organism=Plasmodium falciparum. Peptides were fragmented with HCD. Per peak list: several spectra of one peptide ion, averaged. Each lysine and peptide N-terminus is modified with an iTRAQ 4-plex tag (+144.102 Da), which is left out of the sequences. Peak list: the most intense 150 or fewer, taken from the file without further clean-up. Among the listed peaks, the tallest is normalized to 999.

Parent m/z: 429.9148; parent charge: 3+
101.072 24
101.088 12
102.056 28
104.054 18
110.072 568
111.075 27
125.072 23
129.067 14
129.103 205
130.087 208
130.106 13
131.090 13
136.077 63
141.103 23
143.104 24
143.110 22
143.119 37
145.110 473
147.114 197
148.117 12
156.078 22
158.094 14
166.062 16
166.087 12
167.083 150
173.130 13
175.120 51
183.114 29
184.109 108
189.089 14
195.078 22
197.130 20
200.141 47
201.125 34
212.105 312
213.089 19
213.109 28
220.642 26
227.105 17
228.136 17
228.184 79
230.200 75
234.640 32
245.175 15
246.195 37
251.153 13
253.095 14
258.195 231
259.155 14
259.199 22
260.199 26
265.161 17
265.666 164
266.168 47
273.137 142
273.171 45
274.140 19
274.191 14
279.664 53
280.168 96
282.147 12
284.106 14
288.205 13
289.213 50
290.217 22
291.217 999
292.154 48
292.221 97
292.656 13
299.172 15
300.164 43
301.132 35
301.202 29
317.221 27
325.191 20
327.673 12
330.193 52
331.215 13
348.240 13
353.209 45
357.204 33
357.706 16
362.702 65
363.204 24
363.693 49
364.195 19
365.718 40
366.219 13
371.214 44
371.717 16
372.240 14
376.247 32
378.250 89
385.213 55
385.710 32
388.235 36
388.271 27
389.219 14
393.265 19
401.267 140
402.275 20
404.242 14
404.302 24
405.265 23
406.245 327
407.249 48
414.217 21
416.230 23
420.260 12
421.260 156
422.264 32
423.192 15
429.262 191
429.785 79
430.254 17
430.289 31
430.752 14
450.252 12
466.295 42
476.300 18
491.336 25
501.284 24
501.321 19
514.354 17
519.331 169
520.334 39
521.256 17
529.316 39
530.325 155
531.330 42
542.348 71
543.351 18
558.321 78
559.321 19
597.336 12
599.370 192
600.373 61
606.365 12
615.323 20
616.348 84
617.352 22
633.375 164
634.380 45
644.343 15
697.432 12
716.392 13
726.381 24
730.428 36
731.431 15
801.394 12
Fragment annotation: 110.07 is H immonium, 111.08 is H immonium iso1, 136.08 is Y immonium, 145.11 is cleaved tag, 184.11 is PN-CO internal, 200.14 is NI-CO internal, 212.11 is PN internal, 213.11 is PN internal iso1, 228.14 is NI internal, 230.20 is a1, 258.20 is b1, 259.20 is b1 iso1, 273.14 is YH-CO internal, 274.14 is YH-CO internal iso1, 274.19 is y1-NH3, 279.66 is b3^2+, 291.22 is y1, 292.22 is y1 iso1, 301.13 is YH internal, 325.19 is PNI internal, 357.20 is y5-NH3^2+, 357.71 is y5-NH3^2+ iso1, 365.72 is y5^2+, 366.22 is y5^2+ iso1, 385.21 is b5^2+, 385.71 is b5^2+ iso1, 388.24 is y2-H2O, 389.22 is y2-NH3, 393.27 is a2, 406.25 is y2, 407.25 is y2 iso1, 421.26 is b2, 422.26 is b2 iso1, 501.32 is y3-H2O, 519.33 is y3, 520.33 is y3 iso1, 530.33 is a3, 531.33 is a3 iso1, 558.32 is b3, 559.32 is b3 iso1, 616.35 is y4-NH3, 617.35 is y4-NH3 iso1, 633.38 is y4, 634.38 is y4 iso1, 730.43 is y5, 731.43 is y5 iso1
Best match: IYHPNIDK 99%
Modified residues: only the fixed ones | Elemental formula: C54[13C]6H94N14[15N]2O15 | Calculated monoisotopic mass: 1286.7227 Da | Order taken from the database: none